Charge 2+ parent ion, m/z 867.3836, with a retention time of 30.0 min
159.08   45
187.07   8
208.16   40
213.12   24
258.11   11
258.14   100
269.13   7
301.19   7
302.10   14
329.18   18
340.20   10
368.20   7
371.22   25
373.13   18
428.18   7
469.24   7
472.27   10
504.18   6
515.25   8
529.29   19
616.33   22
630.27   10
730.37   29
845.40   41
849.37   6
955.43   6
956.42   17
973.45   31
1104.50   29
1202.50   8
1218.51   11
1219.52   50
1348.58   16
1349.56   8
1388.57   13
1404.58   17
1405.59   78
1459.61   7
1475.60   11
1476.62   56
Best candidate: TGVAGEDMQDNSGTYGK[Label:2H(4)]
Certainty: 99%
Lower-ranked matches: none close
Calculated mass: 1732.7512 Da
Error: +0.8 ppm
Backbone bonds with an ion: 14 of 16
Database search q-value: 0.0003
From protein: Protein kinase C delta type (PRKCD, Q05655)
Residues: 320-336
Species: Homo sapiens
What each peak is:
ion	m/z
b2	159.08
int(GE)	187.07
y2	208.16
int(AGE)	258.11
b3	258.14
a4	301.19
int(GED)	302.10
b4	329.18
b5-H2O	368.20
y3	371.22
int(AGED)	373.13
y4	472.27
int(EDMQ)	504.18
b6	515.25
y5	529.29
y6	616.33
b7	630.27
y7	730.37
y8	845.40
y9-H2O	955.43
y9-NH3	956.42
y9	973.45
y10	1104.50
y11-NH3	1202.50
y11	1219.52
y12	1348.58
y13-NH3	1388.57
y13	1405.59
y14	1476.62

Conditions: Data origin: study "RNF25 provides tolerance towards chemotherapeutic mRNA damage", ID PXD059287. Species sampled: Homo sapiens. The sample: strain: HAP1; material: cells; dose: 5 µM; time: 4 hours; extract: diGly (ubiquitin remnant) peptide enrichment. The sample was digested using trypsin. Instrument = Q Exactive Plus; fragmentation = HCD.